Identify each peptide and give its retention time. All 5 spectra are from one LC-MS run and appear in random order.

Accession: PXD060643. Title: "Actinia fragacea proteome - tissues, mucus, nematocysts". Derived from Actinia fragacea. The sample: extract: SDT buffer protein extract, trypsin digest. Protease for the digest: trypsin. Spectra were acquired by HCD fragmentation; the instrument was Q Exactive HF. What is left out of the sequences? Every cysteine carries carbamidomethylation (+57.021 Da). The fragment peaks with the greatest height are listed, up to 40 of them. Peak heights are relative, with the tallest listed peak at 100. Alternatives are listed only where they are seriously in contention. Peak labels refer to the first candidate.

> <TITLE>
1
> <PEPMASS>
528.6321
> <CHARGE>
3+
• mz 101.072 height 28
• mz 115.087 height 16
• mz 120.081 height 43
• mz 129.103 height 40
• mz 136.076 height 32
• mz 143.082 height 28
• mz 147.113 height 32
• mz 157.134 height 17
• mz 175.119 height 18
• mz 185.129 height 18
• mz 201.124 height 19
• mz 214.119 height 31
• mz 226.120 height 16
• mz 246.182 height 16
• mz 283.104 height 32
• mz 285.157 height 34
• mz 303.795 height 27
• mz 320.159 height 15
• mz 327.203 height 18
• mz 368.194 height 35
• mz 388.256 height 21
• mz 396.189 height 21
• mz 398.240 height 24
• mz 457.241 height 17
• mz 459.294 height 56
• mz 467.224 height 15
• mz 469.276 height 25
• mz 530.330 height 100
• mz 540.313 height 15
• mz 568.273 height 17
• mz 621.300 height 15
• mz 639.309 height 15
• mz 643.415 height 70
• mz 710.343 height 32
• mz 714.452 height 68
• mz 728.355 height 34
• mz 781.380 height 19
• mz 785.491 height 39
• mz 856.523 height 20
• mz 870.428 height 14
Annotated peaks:
ion	m/z
y1	147.113
y2	246.182
y4	388.256
y5	459.294
y6	530.330
y7	643.415
y8	714.452
y9	785.491
y10	856.523
b8	728.355
b10	870.428
y1-H2O	129.103
b3-H2O	283.104
b4-H2O	396.189
b5-H2O	467.224
b6-H2O	568.273
b7-H2O	639.309
b8-H2O	710.343
b9-H2O	781.380
internal AA-CO	115.087
internal AA	143.082
internal IA-CO	157.134
internal IA	185.129
internal AAA	214.119
internal GNI	285.157
internal AAAL	327.203
Proposed sequence: EGNIATAAAAALAAAAVK
Confidence: 99%
RT: 73.4 min

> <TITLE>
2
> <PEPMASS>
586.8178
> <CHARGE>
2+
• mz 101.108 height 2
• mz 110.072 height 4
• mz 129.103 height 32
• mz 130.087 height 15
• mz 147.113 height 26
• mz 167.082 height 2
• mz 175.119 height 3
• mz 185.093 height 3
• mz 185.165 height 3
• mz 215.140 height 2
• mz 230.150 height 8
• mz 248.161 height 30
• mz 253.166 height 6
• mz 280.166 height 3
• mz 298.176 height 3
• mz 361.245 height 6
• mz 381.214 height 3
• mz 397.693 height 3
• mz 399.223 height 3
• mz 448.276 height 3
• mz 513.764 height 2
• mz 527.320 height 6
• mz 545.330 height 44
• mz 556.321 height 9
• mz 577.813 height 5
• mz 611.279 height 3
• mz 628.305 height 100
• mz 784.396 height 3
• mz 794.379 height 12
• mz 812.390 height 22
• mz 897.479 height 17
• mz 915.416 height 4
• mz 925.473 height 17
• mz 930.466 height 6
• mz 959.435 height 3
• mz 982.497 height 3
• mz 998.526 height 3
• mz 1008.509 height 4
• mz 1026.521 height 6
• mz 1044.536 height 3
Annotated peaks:
ion	m/z
y1	147.113
y2	248.161
y3	361.245
y4	448.276
y5	545.330
b5	628.305
b7	812.390
b8	925.473
b9	1026.521
b9^2	513.764
y1-H2O	129.103
y1-NH3	130.087
y2-H2O	230.150
y5-H2O	527.320
b2-NH3	253.166
b5-NH3	611.279
b7-H2O	794.379
b7-H2O^2	397.693
b9-H2O	1008.509
a7	784.396
a8	897.479
a9	998.526
prec-H2O^2	577.813
internal PS-H2O	167.082
internal PS	185.093
internal LT	215.140
internal PSL-H2O	280.166
internal PSL	298.176
internal PSLT	399.223
imm(K)	101.108
Proposed sequence: LRENDPSLTK
Confidence: 99%
RT: 12.9 min

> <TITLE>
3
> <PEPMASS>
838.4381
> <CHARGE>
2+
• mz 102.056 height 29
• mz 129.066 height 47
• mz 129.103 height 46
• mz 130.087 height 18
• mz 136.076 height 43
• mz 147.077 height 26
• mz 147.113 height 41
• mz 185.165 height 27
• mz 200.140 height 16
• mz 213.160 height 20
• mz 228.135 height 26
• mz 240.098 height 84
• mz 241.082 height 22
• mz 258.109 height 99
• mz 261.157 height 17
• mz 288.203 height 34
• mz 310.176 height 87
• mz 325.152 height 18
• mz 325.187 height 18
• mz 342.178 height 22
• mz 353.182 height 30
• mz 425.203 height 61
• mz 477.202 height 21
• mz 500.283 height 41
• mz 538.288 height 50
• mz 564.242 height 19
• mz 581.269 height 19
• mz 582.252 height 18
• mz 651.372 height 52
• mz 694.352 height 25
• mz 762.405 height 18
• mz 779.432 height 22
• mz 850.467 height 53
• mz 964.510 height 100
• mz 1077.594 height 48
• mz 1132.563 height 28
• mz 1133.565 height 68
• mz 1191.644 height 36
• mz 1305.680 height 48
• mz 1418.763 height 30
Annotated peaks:
ion	m/z
y1	147.113
y2	310.176
y3	425.203
y4	538.288
y5	651.372
y6	779.432
y7	850.467
y8	964.510
y9	1077.594
y10	1191.644
y11	1305.680
y12	1418.763
b2	258.109
y1-H2O	129.103
y1-NH3	130.087
y6-NH3	762.405
b2-H2O	240.098
b2-NH3	241.082
b3-H2O	353.182
b5-H2O	581.269
b5-NH3	582.252
b6-H2O	694.352
a1	102.056
internal LN-CO	200.140
internal LN	228.135
internal LNN	342.178
imm(Y)	136.076
Proposed sequence: EQLNNLNAQLLDYK
Confidence: 99%
RT: 54.8 min

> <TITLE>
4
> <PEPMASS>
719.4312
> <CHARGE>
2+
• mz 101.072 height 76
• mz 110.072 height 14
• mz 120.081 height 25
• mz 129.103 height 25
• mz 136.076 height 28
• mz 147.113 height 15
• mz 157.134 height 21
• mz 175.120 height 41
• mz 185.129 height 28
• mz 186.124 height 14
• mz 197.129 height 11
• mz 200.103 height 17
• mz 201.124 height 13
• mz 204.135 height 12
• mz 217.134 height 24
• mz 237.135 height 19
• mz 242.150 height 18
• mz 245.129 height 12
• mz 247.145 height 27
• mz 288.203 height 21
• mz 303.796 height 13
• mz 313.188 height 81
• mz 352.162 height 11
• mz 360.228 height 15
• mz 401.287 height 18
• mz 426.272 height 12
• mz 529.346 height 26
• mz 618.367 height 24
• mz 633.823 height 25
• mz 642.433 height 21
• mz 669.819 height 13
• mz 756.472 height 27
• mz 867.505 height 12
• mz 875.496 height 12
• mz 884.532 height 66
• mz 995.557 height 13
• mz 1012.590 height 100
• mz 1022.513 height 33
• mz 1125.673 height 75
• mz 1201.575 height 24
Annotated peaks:
ion	m/z
y1	175.120
y2	288.203
y3	401.287
y4	529.346
y5	642.433
y6	756.472
y7	884.532
y8	1012.590
y9	1125.673
b2	185.129
b3	313.188
b4	426.272
y7-NH3	867.505
y8-NH3	995.557
a2	157.134
internal AQ	200.103
internal QL	242.150
imm(Q)	101.072
Proposed sequence: IAQLQQNLQLLR
Confidence: 99%
RT: 51.8 min

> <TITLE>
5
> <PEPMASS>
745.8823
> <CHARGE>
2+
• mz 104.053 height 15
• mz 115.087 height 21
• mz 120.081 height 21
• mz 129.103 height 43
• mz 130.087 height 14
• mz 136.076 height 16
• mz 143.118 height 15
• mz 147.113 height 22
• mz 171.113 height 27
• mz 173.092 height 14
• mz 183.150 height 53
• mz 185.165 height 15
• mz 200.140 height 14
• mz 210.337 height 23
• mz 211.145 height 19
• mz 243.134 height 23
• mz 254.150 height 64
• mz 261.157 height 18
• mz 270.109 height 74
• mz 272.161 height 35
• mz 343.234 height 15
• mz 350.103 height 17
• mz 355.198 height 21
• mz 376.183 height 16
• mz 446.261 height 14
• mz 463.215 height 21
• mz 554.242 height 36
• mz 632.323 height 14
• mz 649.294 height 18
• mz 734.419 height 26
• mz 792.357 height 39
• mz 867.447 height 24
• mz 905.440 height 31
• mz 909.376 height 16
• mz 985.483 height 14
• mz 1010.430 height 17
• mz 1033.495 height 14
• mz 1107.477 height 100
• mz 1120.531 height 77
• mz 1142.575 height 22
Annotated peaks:
ion	m/z
y1	147.113
y4	446.261
y6	632.323
y7	792.357
y8	905.440
y9	1033.495
y10	1120.531
b3	272.161
y1-H2O	129.103
y1-NH3	130.087
b3-H2O	254.150
Proposed sequence: ASLVSQLCADVAEK
Confidence: 99%
RT: 53.6 min